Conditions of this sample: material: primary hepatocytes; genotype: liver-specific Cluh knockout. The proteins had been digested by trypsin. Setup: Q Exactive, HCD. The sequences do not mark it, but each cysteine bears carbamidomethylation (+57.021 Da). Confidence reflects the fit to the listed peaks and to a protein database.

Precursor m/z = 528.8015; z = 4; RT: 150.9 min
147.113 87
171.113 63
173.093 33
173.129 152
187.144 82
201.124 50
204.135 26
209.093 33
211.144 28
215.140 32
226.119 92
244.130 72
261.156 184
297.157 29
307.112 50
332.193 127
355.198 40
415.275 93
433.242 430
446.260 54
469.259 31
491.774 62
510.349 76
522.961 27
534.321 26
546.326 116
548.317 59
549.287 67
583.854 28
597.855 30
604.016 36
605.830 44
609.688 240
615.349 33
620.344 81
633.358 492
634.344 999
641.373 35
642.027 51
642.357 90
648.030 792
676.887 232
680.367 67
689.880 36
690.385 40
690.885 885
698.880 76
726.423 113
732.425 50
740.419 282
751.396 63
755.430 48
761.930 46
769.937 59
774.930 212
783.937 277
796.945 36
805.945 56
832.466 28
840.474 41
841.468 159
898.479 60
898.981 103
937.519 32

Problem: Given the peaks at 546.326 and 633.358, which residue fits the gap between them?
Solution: The gap comes to 87.032. The residue that fits is serine (S), residue mass 87.032.

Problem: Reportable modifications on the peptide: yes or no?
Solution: The answer is no.

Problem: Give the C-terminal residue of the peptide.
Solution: K = lysine.

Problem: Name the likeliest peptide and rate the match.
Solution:
- GLDGARAERVLELVSITANK | confident

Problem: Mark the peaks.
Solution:
  634.344 b12++
  690.885 b13++
  648.030 y18+++
  633.358 y6
  433.242 y4
  740.419 b14++
  783.937 b15++
  609.688 y17+++
  774.930 b15-H2O++
  261.156 y2
  173.129 int(SI-CO)
  332.193 y3
  546.326 y5
  147.113 y1
  187.144 int(IT-CO)
  244.130 y2-NH3
  171.113 b2
  201.124 int(SI)
  732.425 y7
  840.474 b16++
  173.093 int(TA)
  615.349 y6-H2O
  215.140 int(IT)
  522.961 b15+++

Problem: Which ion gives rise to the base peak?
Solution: The peak at m/z 634.344 belongs to b12++, i.e. the first 12 residues (GLDGARAERVLE), charge 2+.

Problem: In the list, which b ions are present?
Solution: b2, b12, b13, b14, b15 and b16.

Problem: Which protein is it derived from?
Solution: Serine hydroxymethyltransferase, mitochondrial (Shmt2, Q9CZN7), residues 390 to 409.

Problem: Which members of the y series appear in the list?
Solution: y1, y2, y3, y4, y5, y6, y7, y17 and y18.